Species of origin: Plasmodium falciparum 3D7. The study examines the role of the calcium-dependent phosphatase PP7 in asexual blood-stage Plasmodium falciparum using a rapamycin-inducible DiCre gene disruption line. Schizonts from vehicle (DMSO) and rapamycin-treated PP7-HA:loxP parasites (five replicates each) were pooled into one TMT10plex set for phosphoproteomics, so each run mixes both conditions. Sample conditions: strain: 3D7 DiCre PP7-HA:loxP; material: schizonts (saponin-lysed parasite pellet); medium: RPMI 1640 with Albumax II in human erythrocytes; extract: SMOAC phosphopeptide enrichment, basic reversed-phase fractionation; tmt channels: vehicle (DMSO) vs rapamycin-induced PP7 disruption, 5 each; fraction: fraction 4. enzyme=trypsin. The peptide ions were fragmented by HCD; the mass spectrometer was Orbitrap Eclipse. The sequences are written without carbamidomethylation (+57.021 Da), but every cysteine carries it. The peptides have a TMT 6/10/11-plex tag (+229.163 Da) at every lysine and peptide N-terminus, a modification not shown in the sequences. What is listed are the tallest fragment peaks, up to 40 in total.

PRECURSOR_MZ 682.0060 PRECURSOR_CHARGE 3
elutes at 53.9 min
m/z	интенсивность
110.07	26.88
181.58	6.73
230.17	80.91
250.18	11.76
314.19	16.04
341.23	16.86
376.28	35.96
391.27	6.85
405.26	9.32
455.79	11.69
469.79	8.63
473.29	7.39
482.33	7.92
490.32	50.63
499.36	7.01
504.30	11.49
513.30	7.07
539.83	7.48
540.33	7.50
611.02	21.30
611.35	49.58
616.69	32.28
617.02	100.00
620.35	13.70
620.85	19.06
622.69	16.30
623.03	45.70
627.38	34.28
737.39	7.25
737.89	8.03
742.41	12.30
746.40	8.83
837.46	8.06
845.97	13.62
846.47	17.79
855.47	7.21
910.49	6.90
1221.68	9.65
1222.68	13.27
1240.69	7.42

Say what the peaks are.
376.28 y1 | 490.32 y2 | 627.38 y3 | 314.19 y3 2+ | 742.41 y4 | 499.36 b2 | 250.18 b2 2+ | 473.29 y2-NH3 | 910.49 y6-H3PO4 | 482.33 b2-NH3 | 341.23 b4-H3PO4 2+ | 405.26 b5-H3PO4 2+ | 469.79 b6-H3PO4 2+ | 110.07 imm(H) | 230.17 cleaved tag

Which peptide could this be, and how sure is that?
IRLS(+79.97)QES(+79.97)VDHNK (almost certain, 99%)

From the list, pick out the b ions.
b2.

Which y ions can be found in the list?
y1, y2, y3 and y4.

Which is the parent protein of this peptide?
Actin-related protein, putative (PF3D7_0719300, Q8IBQ9), residues 256 to 267.